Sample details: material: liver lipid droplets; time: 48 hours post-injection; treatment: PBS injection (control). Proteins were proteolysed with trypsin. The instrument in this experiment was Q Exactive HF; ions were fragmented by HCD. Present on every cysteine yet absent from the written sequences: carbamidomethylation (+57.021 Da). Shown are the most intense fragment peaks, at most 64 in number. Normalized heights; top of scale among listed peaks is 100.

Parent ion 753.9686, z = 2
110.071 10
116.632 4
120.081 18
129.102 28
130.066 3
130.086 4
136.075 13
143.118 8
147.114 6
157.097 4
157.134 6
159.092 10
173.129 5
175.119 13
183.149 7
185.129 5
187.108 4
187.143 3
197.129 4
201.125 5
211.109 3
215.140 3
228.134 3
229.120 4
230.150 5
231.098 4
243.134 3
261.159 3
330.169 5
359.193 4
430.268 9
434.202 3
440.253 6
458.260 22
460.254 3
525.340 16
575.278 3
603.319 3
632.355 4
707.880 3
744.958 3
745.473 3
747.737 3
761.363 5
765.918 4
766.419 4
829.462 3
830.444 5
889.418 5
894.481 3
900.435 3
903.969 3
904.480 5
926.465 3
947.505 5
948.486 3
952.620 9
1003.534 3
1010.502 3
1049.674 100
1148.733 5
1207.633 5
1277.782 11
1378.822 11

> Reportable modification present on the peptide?
Negative.

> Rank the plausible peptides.
KTEVPPLLLILDR
Assignment confidence: confident

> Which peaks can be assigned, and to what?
{"y1": 175.119, "internal VP": 197.129, "internal EV-28": 201.125, "internal EV-18": 211.109, "internal EV": 229.120, "b2": 230.150, "internal TE": 231.098, "internal TEV": 330.169, "b3": 359.193, "a4": 430.268, "b4-18": 440.253, "b4": 458.260, "y9^2+": 525.340, "precursor-18^2+": 744.958, "y8": 952.620, "y9": 1049.674, "y10": 1148.733, "y11": 1277.782, "y12": 1378.822}